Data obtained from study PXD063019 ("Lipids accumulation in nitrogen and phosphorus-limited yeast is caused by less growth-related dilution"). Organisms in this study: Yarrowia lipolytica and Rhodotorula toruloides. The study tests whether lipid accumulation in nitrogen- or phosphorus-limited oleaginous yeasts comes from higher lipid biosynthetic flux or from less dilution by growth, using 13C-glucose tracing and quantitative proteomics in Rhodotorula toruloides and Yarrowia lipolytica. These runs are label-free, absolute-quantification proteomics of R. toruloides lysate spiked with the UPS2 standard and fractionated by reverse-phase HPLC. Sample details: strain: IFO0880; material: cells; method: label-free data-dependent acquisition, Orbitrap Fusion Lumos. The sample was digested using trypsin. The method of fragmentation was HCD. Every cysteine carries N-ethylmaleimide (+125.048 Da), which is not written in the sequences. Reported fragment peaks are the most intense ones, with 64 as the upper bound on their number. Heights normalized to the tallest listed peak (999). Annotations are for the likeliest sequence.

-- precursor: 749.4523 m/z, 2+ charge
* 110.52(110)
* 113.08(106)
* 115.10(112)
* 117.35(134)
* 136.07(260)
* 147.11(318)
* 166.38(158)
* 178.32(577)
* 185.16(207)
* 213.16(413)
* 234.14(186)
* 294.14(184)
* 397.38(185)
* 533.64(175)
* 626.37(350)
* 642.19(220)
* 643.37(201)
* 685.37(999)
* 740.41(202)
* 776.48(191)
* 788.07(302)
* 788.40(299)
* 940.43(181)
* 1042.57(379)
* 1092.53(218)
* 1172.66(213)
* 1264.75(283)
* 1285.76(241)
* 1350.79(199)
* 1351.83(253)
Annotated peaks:
| m/z | ion |
|---|---|
| 147.11 | y1 |
| 234.14 | y2 |
| 1172.66 | y11 |
| 643.37 | y12^2+ |
| 213.16 | b2 |
| 1264.75 | b12 |
| 185.16 | a2 |
Interpretation: VLLAVSDRPTVISK (0.90)
Elemental formula: C67H120N18O20; Theoretical neutral mass: 1496.8926 Da; Precursor error: -1.7 ppm; Cleavages seen: 4 of 13; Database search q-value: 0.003; Precursor neutral mass: 1496.890 Da; Order taken from the database: V1-L2, A4-I12